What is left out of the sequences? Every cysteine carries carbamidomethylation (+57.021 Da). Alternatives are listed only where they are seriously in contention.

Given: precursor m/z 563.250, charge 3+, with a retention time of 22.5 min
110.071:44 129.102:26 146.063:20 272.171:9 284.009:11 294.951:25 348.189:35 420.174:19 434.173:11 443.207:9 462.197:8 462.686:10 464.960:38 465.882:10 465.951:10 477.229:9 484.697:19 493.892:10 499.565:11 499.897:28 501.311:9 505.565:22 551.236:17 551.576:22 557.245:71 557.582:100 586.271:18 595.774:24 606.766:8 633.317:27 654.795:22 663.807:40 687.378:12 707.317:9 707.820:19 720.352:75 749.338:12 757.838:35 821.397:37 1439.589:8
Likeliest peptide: [+42.0106]-MTSHGSSHTSGVESGGK (0.99)
Intensity explained: 66%
Backbone bonds with an ion: 8 of 16
Protein's organism: Homo sapiens
Precursor neutral mass: 1686.728 Da
Stretches of unproven order: H4-H8, G11-V12, S14-K17
Explained peaks: y4 (348.189), y5 (477.229), y7 (633.317), y8 (720.352), y9 (821.397), y14²⁺ (663.807), y15²⁺ (707.317), y16²⁺ (757.838), y16³⁺ (505.565), b8²⁺ (434.173), b9²⁺ (484.697), y1-H2O (129.102), y13-H2O²⁺ (586.271), y14-H2O²⁺ (654.795), y16-NH3²⁺ (749.338), a1 (146.063), precursor-H2O³⁺ (557.245), H immonium (110.071), precursor-H2O³⁺ iso1 (557.582)

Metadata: The origin of the sample is Homo sapiens. Fragmentation used: HCD.